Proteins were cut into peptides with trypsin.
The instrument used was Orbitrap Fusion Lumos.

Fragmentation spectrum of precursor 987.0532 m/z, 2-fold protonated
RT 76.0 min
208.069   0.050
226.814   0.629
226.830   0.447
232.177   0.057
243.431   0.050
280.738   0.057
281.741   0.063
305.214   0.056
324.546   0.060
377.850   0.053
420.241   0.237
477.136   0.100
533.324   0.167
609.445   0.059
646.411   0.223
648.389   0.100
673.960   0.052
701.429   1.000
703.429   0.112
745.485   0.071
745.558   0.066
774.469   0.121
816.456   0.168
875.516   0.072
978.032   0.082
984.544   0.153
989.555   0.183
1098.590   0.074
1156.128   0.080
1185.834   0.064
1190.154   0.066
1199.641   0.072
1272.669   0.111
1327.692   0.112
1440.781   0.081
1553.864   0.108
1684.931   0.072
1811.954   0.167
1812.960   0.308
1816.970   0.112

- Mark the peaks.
  701.43 → y7
816.46 → y8
984.54 → y10
1098.59 → y11
1199.64 → y12
1327.69 → y14
1440.78 → y15
1553.86 → y16
420.24 → b1
533.32 → b2
646.41 → b3
703.43 → b4
774.47 → b5
875.52 → b6
989.56 → b7
1272.67 → b10
305.21 → cleaved tag

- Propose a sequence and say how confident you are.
  #1 (+304.21)-DLLGATNPAN(+0.98)ALAGTLR (0.99)